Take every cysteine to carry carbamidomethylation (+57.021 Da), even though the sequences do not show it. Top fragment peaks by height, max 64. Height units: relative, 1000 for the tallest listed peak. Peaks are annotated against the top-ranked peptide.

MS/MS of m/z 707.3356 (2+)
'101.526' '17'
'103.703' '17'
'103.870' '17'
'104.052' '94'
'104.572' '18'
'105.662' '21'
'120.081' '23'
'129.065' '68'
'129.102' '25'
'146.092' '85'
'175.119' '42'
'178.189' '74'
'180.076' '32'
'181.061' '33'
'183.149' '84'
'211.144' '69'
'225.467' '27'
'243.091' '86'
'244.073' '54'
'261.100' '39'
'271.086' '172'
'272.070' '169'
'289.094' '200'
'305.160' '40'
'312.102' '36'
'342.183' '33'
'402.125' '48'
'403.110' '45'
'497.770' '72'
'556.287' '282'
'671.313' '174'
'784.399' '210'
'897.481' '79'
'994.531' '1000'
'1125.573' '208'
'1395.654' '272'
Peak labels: 175.119 = y1 +R; 556.287 = y4 +FSF; 671.313 = y5 +D; 784.399 = y6 +L; 897.481 = y7 +L; 994.531 = y8 +P; 497.770 = y8(2+); 1125.573 = y9 +M; 289.094 = b2 +QC; 305.160 = y2-17; 271.086 = b2-18; 272.070 = b2-17; 402.125 = b3-18; 403.110 = b3-17; 261.100 = a2; 183.149 = PL-28 internal; 211.144 = PL internal; 342.183 = MPL internal; 104.052 = immonium M; 120.081 = immonium F
Assignment: QCMPLLDFSFR
Match probability: 99%
PTMs: only the fixed ones | Molecular formula: C63H96N16O17S2 | Monoisotopic mass: 1412.6581 Da | Explained intensity: 78% | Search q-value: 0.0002 | Measured neutral mass: 1412.657 Da | Order not shown by the fragments: Q1-C2, F8-F10

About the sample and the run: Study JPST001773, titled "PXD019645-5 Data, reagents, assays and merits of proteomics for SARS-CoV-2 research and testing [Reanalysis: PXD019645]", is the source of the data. The proteins had been digested by trypsin. Spectrometer: Orbitrap Fusion Lumos.